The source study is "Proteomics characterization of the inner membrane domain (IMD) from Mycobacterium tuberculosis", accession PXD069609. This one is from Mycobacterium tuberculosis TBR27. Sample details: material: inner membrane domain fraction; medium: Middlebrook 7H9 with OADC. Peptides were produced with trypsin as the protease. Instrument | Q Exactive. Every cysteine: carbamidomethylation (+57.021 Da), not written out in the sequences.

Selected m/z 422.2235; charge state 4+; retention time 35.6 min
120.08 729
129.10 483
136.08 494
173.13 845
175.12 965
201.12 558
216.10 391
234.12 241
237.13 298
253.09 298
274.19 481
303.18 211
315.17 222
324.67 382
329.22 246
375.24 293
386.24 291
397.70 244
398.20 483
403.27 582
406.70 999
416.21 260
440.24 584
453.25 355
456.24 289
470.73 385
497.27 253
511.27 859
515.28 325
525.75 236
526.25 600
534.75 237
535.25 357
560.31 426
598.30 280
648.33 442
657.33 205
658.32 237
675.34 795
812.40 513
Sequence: KSLGQNFVHDANTVR
Confidence in the match: 99%
Chemical formula: C72H116N24O23
Theoretical neutral mass: 1684.8645 Da
Error: +0.2 ppm
Cleavages seen: 9 of 14
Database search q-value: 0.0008
From protein: Ribosomal RNA small subunit methyltransferase A (ksgA, P9WH07)
Protein's organism: Mycobacterium tuberculosis
Measured neutral mass: 1684.865 Da
Fragment annotation: immonium F 120.08, y1 175.12, int NT 216.10, int VH 237.13, int HD 253.09, y2 274.19, int NTV 315.17, b3 329.22, y3 375.24, b4 386.24, y7-H2O^2 397.70, y7^2 406.70, y8^2 456.24, b5-NH3 497.27, y5 560.31, y6-H2O 657.33, y6-NH3 658.32, y6 675.34, y7 812.40
Likely also present: TVTNVVEGAYHAHQR/4 at m/z 421.22, with b2 201.12, y2 303.18, b4 416.21, y3 440.24, y4 511.27, b5 515.28, y5 648.33